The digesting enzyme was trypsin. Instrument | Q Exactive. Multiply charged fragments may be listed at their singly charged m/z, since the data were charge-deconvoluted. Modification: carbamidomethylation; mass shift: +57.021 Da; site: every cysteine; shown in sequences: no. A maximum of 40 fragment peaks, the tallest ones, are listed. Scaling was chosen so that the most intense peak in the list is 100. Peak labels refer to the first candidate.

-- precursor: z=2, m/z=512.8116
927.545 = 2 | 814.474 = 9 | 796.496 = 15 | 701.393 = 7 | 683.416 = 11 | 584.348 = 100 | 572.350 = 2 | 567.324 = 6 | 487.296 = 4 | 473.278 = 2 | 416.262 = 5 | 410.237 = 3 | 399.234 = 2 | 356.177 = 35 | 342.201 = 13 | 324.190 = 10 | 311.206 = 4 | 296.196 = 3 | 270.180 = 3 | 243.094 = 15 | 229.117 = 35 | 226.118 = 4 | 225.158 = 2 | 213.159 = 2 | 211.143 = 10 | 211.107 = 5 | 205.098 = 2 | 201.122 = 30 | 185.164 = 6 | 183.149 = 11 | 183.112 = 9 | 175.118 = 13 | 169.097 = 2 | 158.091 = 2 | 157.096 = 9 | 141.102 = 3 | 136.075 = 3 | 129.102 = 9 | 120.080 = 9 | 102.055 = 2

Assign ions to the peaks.
175.12: y1 +R, 416.26: y4 +GLA, 487.30: y5 +A, 584.35: y6 +P, 683.42: y7 +V, 796.50: y8 +L, 229.12: b2 +EV, 342.20: b3 +L, 158.09: y1-NH3, 399.23: y4-NH3, 567.32: y6-NH3, 211.11: b2-H2O, 324.19: b3-H2O, 102.06: a1, 201.12: a2, 141.10: PA-CO internal, 169.10: PA internal, 185.16: VL-CO internal, 213.16: VL internal, 226.12: PAG internal, 410.24: PAGLA internal

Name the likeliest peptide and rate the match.
1. EVLVPAGLAR (confidence 99%)

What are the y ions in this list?
y1, y4, y5, y6, y7 and y8.

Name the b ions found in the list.
b2 and b3.

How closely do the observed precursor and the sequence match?
Using the theoretical m/z of 512.8111, one obtains an error of +0.9 ppm.

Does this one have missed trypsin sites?
No, none.